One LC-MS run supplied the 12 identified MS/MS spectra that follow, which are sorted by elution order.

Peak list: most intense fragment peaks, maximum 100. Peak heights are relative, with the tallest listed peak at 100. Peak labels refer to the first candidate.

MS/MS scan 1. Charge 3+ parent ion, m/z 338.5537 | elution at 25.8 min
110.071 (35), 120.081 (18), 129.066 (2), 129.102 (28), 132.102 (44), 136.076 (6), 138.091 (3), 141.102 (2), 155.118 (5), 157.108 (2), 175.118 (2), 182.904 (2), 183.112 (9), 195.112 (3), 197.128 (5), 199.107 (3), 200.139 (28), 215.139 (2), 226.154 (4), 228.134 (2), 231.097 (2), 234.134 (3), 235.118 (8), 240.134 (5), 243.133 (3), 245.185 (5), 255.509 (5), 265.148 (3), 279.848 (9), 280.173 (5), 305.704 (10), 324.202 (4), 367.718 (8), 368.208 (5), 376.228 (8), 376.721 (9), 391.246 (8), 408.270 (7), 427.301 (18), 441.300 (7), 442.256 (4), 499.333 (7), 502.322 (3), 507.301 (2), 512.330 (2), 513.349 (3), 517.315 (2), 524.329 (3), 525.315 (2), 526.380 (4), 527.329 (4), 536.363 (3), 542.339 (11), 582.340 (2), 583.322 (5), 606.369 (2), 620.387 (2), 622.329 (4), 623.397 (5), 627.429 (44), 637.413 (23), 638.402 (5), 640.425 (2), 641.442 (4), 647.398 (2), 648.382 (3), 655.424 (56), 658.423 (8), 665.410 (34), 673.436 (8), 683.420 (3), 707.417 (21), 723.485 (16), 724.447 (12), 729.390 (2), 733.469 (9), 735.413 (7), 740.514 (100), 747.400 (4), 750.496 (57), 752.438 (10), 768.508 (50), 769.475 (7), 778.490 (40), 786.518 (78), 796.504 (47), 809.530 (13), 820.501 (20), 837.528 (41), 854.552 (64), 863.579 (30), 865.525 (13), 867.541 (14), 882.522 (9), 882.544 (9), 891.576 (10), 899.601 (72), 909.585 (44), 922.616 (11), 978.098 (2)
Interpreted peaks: 132.102 is y1+ +L; 245.185 is y2+ +I; 502.322 is y4+ +KE; 658.423 is y5+ +R; 786.518 is y6+ +K; 899.601 is y7+ +L; 228.134 is b2+ +NL; 512.330 is b4+ +KR; 640.425 is b5+ +K; 882.544 is b7+ +EI; 768.508 is y6-H2O+; 441.300 is y7-H2O++; 623.397 is b5-NH3+; 752.438 is b6-NH3+; 376.228 is b6-H2O++; 376.721 is b6-NH3++; 865.525 is b7-NH3+; 200.139 is a2+; 854.552 is a7+; 526.380 is internal LKRK; 527.329 is internal RKEI; 542.339 is internal KRKE
Best candidate: NLKRKEIL
P(correct): 99%
Runners-up: none in contention

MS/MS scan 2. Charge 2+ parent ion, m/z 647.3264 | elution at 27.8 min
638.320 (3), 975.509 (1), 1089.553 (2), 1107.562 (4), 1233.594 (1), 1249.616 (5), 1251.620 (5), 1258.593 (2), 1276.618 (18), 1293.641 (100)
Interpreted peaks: 975.509 is b7+; 1089.553 is b8+ +N; 638.320 is prec-H2O++; 1293.641 is prec+
Best candidate: REERTFRNW
P(correct): 90%
Runners-up: none in contention

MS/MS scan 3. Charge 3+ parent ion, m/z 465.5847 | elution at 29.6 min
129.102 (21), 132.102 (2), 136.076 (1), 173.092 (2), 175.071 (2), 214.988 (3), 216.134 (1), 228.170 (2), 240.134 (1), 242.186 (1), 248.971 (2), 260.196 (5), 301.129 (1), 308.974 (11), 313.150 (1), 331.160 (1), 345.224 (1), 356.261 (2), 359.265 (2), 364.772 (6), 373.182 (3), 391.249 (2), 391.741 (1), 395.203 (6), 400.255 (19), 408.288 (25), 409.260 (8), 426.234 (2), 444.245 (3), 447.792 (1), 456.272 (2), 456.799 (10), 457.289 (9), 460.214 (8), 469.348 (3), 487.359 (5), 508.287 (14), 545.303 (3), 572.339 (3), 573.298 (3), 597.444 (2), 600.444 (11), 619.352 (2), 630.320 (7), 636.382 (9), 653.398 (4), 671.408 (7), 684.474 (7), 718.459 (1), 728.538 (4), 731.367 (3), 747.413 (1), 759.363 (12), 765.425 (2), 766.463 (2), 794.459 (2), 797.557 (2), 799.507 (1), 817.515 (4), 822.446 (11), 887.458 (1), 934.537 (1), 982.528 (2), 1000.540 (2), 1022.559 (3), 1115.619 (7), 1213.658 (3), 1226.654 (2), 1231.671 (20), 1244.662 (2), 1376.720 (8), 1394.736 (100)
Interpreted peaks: 395.203 is y3+ +GRY; 508.287 is y4+ +L; 636.382 is y5+ +K; 765.425 is y6+ +E; 822.446 is y7+ +G; 1022.559 is y9+ +SI; 373.182 is b3+ +RTD; 460.214 is b4+ +S; 573.298 is b5+ +I; 630.320 is b6+ +G; 759.363 is b7+ +E; 887.458 is b8+ +K; 1000.540 is b9+ +L; 1213.658 is b11+ +GR; 619.352 is y5-NH3+; 747.413 is y6-H2O+; 982.528 is b9-H2O+; 545.303 is a5+; 731.367 is a7+; 1394.736 is prec+; 136.076 is imm Y
Best candidate: RTDSIGEKLGRY
P(correct): 99%
Runners-up: none in contention
Probably co-isolated: DSKLKVKL, charge 2, m/z 465.80; its peaks: 132.102 is y1+; 260.196 is y2+; 331.160 is b3+; 359.265 is y3+; 444.245 is b4+; 487.359 is y4+; 572.339 is b5+; 600.444 is y5+; 671.408 is b6+; 728.538 is y6+; 799.507 is b7+

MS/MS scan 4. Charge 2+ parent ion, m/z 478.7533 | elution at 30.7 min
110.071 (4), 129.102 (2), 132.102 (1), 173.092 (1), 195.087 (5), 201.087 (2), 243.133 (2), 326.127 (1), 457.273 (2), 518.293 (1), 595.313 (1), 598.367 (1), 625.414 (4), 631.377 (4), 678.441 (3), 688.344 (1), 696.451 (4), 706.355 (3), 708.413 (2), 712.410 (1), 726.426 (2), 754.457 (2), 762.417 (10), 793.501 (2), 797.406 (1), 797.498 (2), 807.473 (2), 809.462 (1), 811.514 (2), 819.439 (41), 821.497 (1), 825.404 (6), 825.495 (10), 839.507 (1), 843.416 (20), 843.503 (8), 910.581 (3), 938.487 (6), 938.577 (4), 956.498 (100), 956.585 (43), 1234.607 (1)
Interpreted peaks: 132.102 is y1+ +I; 518.293 is y4+ +RTE; 631.377 is y5+ +I; 762.417 is y6+ +M; 819.439 is y7+ +G; 195.087 is b2+ +HG; 326.127 is b3+ +M; 595.313 is b5+ +IR; 825.404 is b7+ +TE; 243.133 is y2-H2O+; 797.406 is a7+; 956.498 is prec+; 110.071 is imm H
Best candidate: HGMIRTEI
P(correct): 99%
Runners-up: none in contention

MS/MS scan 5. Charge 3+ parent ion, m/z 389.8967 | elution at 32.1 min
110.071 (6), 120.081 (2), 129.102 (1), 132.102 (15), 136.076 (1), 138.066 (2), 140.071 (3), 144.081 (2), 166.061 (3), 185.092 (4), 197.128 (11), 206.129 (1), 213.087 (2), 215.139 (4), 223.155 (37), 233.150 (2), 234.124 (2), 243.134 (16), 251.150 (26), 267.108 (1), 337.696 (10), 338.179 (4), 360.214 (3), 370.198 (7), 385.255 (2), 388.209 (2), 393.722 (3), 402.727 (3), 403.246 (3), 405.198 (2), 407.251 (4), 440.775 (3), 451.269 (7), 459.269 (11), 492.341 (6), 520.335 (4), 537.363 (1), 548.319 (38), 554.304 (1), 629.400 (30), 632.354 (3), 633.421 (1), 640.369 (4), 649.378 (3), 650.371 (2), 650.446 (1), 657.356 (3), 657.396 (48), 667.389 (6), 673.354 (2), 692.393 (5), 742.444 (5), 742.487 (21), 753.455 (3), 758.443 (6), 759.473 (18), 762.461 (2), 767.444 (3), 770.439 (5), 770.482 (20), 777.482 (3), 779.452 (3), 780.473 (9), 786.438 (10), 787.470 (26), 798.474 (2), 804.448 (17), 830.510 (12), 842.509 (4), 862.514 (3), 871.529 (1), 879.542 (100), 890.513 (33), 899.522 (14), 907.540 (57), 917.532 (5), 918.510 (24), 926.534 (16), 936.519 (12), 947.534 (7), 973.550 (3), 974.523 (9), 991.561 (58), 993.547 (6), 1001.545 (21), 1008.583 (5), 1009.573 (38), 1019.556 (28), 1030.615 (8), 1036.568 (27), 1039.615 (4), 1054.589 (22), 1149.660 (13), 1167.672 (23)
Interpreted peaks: 132.102 is y1+ +L; 667.389 is y5+; 780.473 is y6+ +L; 917.532 is y7+ +H; 459.269 is y7++; 1030.615 is y8+ +I; 251.150 is b2+ +HI; 388.209 is b3+ +H; 657.396 is b5+ +LR; 770.482 is b6+ +I; 907.540 is b7+ +H; 243.134 is y2-H2O+; 649.378 is y5-H2O+; 762.461 is y6-H2O+; 899.522 is y7-H2O+; 370.198 is b3-H2O+; 640.369 is b5-NH3+; 753.455 is b6-NH3+; 890.513 is b7-NH3+; 1019.556 is b8-NH3+; 223.155 is a2+; 360.214 is a3+; 629.400 is a5+; 742.487 is a6+; 879.542 is a7+; 1167.672 is prec+; 407.251 is internal HLR; 520.335 is internal IHLR; 110.071 is imm H
Best candidate: HIHLRIHEL
P(correct): 99%
Runners-up: none in contention

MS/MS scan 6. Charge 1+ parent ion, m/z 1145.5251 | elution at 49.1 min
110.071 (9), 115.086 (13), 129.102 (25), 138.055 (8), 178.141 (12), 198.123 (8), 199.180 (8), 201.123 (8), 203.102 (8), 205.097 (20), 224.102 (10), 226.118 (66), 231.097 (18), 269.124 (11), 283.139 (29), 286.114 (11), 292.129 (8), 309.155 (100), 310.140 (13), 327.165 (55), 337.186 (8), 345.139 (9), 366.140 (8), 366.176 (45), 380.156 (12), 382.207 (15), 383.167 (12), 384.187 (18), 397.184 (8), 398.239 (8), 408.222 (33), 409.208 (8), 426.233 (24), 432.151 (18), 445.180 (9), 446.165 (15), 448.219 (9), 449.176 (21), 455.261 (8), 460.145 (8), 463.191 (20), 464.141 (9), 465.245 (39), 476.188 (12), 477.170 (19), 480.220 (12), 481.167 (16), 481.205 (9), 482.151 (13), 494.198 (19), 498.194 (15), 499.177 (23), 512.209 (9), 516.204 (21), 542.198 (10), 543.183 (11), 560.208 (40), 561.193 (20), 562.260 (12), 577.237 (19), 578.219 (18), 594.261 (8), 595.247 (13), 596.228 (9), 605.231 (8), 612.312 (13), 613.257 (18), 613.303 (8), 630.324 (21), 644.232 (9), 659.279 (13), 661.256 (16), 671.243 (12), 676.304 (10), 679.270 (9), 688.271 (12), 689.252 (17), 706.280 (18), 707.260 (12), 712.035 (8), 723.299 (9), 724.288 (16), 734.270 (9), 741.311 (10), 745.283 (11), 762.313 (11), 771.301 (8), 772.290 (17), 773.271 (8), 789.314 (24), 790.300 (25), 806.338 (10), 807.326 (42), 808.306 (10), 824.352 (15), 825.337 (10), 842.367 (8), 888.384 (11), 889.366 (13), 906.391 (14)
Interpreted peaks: 205.097 is y1+ +W; 630.324 is y5+; 231.097 is b2+ +TE; 345.139 is b3+ +N; 516.204 is b5+ +NG; 613.257 is b6+ +P; 741.311 is b7+ +Q; 842.367 is b8+ +T; 612.312 is y5-H2O+; 613.303 is y5-NH3+; 498.194 is b5-H2O+; 499.177 is b5-NH3+; 595.247 is b6-H2O+; 596.228 is b6-NH3+; 723.299 is b7-H2O+; 724.288 is b7-NH3+; 824.352 is b8-H2O+; 825.337 is b8-NH3+; 203.102 is a2+
Best candidate: TENNGPQTVW
P(correct): 99%
Runners-up: none in contention

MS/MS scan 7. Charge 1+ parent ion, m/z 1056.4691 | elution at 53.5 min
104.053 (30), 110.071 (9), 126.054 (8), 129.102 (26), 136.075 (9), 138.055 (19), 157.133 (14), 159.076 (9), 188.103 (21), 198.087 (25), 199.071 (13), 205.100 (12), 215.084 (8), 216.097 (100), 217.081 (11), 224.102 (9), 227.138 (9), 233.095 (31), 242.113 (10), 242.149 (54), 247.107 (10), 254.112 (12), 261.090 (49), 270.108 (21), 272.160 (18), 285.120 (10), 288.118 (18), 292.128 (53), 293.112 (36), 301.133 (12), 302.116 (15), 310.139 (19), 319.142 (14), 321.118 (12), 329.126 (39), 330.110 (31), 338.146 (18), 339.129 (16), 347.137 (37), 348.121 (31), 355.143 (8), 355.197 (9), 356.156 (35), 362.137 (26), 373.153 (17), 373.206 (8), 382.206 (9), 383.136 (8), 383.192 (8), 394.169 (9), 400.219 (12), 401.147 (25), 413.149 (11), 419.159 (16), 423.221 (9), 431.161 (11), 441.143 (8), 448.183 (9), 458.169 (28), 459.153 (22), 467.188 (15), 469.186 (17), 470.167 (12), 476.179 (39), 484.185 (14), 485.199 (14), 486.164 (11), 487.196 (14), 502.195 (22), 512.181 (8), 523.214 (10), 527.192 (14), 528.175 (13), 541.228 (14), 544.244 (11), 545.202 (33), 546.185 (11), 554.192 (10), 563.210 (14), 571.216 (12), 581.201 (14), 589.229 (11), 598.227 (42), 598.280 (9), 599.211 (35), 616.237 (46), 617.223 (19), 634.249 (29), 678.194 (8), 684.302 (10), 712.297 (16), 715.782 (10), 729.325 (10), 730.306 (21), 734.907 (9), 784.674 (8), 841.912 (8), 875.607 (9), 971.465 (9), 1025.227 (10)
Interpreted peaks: 310.139 is y2+ +QY; 423.221 is y3+ +L; 216.097 is b2+ +NT; 347.137 is b3+ +M; 476.179 is b4+ +E; 563.210 is b5+ +S; 634.249 is b6+ +A; 292.128 is y2-H2O+; 458.169 is b4-H2O+; 459.153 is b4-NH3+; 545.202 is b5-H2O+; 546.185 is b5-NH3+; 616.237 is b6-H2O+; 617.223 is b6-NH3+; 729.325 is b7-H2O+; 730.306 is b7-NH3+; 188.103 is a2+; 319.142 is a3+; 448.183 is a4+; 270.108 is internal ESA-H2O; 272.160 is internal SAL; 288.118 is internal ESA; 330.110 is internal MES-H2O; 348.121 is internal MES; 362.137 is internal TME; 400.219 is internal SALQ; 419.159 is internal MESA; 104.053 is imm M; 136.075 is imm Y
Best candidate: NTMESALQY
P(correct): 99%
Runners-up: none in contention

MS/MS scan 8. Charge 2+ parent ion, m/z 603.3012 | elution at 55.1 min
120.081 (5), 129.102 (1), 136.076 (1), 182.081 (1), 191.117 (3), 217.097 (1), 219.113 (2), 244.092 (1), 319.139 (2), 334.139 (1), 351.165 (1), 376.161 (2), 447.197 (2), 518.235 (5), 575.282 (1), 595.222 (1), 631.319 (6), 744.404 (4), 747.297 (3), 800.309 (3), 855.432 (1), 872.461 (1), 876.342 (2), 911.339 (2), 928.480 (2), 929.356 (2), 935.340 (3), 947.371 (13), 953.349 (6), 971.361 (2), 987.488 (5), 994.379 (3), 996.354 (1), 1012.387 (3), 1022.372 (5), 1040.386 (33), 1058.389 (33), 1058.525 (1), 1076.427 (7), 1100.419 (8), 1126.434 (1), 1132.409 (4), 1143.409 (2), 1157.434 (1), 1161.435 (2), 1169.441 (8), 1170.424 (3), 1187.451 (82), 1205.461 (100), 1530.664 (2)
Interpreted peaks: 182.081 is y1+ +Y; 319.139 is y2+ +H; 376.161 is y3+ +G; 447.197 is y4+ +A; 518.235 is y5+ +A; 631.319 is y6+ +I; 744.404 is y7+ +L; 872.461 is y8+ +Q; 987.488 is y9+ +D; 1058.525 is y10+ +A; 219.113 is b2+ +FA; 334.139 is b3+ +D; 575.282 is b5+ +QL; 855.432 is y8-NH3+; 191.117 is a2+; 120.081 is imm F; 136.076 is imm Y
Best candidate: FADQLIAAGHY
P(correct): 90%
Runners-up: none in contention

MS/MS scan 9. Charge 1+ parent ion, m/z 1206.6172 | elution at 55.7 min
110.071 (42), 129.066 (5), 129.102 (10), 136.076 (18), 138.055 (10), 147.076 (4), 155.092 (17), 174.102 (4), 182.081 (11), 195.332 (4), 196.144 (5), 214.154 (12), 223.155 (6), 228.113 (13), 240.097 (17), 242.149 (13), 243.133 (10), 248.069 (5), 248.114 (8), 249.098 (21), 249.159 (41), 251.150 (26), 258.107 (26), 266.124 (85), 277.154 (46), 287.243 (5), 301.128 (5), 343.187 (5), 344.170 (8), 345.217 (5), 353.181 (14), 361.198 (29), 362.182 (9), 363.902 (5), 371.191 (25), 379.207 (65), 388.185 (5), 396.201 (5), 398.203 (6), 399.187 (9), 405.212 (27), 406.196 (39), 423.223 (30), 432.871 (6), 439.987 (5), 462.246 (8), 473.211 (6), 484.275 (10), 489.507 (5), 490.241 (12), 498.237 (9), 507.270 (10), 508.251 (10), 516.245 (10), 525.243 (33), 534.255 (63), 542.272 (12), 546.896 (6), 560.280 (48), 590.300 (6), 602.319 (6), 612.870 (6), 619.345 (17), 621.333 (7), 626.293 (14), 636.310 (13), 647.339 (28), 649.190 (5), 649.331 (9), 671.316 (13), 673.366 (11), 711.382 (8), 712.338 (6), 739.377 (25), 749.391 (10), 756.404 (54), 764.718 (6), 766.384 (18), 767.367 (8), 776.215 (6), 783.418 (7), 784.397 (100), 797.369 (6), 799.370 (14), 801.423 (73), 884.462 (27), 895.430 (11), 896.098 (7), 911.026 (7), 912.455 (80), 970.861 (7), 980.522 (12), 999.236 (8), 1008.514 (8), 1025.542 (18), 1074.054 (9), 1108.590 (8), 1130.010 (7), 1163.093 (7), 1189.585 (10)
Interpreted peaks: 182.081 is y1+ +Y; 423.223 is y3+ +QL; 560.280 is y4+ +H; 673.366 is y5+ +L; 801.423 is y6+ +Q; 277.154 is b2+ +YL; 406.196 is b3+ +E; 534.255 is b4+ +Q; 647.339 is b5+ +L; 784.397 is b6+ +H; 912.455 is b7+ +Q; 1025.542 is b8+ +L; 405.212 is y3-H2O+; 542.272 is y4-H2O+; 516.245 is b4-H2O+; 766.384 is b6-H2O+; 767.367 is b6-NH3+; 895.430 is b7-NH3+; 1008.514 is b8-NH3+; 249.159 is a2+; 619.345 is a5+; 756.404 is a6+; 884.462 is a7+; 1189.585 is prec-NH3+; 214.154 is internal QL-CO; 223.155 is internal LH-CO; 240.097 is internal EQ-H2O; 242.149 is internal QL; 243.133 is internal LE; 251.150 is internal LH; 258.107 is internal EQ; 266.124 is internal HQ; 353.181 is internal LEQ-H2O; 371.191 is internal LEQ; 379.207 is internal QLH; 484.275 is internal LEQL; 507.270 is internal QLHQ; 508.251 is internal EQLH; 110.071 is imm H; 136.076 is imm Y
Best candidate: YLEQLHQLY
P(correct): 99%
Runners-up: none in contention

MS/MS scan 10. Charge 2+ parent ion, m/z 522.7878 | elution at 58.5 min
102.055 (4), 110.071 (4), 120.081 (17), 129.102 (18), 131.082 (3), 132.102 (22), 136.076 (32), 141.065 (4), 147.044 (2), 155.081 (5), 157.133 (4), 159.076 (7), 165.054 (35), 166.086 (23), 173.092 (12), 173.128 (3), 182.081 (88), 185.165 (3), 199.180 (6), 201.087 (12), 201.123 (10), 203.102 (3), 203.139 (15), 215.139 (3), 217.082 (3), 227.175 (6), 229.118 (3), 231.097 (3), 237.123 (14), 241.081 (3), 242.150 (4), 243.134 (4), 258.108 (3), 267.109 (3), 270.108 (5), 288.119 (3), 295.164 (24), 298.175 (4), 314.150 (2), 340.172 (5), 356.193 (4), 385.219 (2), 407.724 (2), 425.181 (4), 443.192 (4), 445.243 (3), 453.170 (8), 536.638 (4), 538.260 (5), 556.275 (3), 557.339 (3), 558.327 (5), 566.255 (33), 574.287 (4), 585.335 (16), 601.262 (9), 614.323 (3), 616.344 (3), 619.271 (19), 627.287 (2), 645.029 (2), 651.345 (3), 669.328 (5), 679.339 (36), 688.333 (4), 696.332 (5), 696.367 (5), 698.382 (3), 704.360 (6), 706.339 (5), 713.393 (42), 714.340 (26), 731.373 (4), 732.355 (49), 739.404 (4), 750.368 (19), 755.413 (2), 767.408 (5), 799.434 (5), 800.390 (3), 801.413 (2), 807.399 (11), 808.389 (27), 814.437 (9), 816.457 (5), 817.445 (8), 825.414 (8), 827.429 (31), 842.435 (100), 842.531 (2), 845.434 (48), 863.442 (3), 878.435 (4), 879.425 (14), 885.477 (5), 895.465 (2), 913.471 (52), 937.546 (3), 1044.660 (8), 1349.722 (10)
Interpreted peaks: 132.102 is y1+ +L; 203.139 is y2+ +A; 816.457 is y7+; 229.118 is b2+ +DI; 385.219 is b3+ +R; 585.335 is b5+ +SI; 713.393 is b6+ +Q; 842.435 is b7+ +E; 913.471 is b8+ +A; 799.434 is y7-NH3+; 696.367 is b6-NH3+; 825.414 is b7-NH3+; 895.465 is b8-H2O+; 201.123 is a2+; 557.339 is a5+; 814.437 is a7+; 885.477 is a8+; 102.055 is imm E
Best candidate: DIRSIQEAL
P(correct): 99%
Runners-up: none in contention

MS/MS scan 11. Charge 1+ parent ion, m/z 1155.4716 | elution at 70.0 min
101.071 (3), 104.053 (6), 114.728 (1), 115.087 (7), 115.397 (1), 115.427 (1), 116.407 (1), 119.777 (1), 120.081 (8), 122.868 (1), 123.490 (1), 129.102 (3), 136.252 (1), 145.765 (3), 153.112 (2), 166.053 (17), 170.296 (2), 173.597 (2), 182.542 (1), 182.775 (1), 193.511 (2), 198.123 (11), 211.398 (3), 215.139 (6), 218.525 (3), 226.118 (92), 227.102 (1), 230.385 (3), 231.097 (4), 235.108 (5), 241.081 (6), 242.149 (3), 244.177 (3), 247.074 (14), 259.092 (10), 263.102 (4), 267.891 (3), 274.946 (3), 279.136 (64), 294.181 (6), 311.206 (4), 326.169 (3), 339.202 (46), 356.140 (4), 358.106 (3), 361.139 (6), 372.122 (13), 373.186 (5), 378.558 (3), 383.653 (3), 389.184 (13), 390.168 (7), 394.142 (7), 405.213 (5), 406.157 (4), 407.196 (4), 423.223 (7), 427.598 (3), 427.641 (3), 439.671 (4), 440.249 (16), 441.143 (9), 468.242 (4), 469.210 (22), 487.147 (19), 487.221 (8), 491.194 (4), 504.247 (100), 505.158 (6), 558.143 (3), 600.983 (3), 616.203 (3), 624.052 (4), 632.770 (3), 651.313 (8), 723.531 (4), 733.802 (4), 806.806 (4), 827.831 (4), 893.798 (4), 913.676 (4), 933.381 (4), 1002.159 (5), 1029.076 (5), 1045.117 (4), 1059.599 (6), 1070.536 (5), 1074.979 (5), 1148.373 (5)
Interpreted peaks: 166.053 is y1+ +M(ox); 279.136 is y2+ +L; 407.196 is y3+ +Q; 504.247 is y4+ +P; 651.313 is y5+ +F; 259.092 is b2+ +EE; 505.158 is b4+ +MD; 215.139 is y2-CH4SO+; 389.184 is y3-H2O+; 440.249 is y4-CH4SO+; 487.221 is y4-NH3+; 487.147 is b4-H2O+; 231.097 is a2+; 339.202 is internal PQL; 373.186 is internal FPQ; 394.142 is internal MDF; 491.194 is internal MDFP; 101.071 is imm Q; 104.053 is imm M; 120.081 is imm F
Best candidate: EEMDFPQLM(ox)
P(correct): 99%
Runners-up: none in contention

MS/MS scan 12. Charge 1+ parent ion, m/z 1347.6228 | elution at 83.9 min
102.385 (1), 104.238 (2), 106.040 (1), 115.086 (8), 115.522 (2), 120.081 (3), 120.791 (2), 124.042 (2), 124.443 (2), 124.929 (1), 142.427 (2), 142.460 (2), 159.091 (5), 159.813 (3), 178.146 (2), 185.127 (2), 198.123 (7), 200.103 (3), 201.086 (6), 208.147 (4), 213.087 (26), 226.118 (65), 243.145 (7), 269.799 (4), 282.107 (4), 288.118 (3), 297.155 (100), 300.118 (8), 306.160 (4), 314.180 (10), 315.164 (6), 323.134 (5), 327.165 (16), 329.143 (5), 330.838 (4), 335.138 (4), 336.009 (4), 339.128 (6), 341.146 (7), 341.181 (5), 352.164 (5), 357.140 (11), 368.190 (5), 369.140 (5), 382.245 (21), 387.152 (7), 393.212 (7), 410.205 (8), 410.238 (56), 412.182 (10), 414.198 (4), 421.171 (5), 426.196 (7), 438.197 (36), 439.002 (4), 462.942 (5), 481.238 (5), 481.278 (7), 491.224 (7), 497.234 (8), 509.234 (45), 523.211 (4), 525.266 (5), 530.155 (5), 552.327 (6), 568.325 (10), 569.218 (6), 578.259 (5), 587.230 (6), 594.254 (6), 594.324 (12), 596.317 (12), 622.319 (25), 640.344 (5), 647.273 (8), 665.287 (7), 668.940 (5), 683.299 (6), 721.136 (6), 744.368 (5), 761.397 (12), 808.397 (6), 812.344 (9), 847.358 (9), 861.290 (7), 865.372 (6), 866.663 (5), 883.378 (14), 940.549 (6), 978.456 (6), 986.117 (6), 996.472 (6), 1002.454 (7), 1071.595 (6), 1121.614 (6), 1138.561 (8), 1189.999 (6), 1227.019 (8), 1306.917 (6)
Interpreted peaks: 352.164 is y2+ +WF; 761.397 is y6+; 201.086 is b2+ +AE; 288.118 is b3+ +S; 587.230 is b6+ +SPD; 812.344 is b8+ +PQ; 883.378 is b9+ +A; 744.368 is y6-NH3+; 569.218 is b6-H2O+; 865.372 is b9-H2O+; 978.456 is b10-H2O+; 120.081 is imm F; 159.091 is imm W
Best candidate: AESSPDPQALWF
P(correct): 90%
Runners-up: none in contention

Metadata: The sample derives from Homo sapiens. The sample: strain: C8166; material: T cell line cells; treatment: uninfected; extract: HLA class I-bound peptides (W6/32 immunoprecipitation). No protease was added before measurement. Instrument: Orbitrap Fusion Lumos.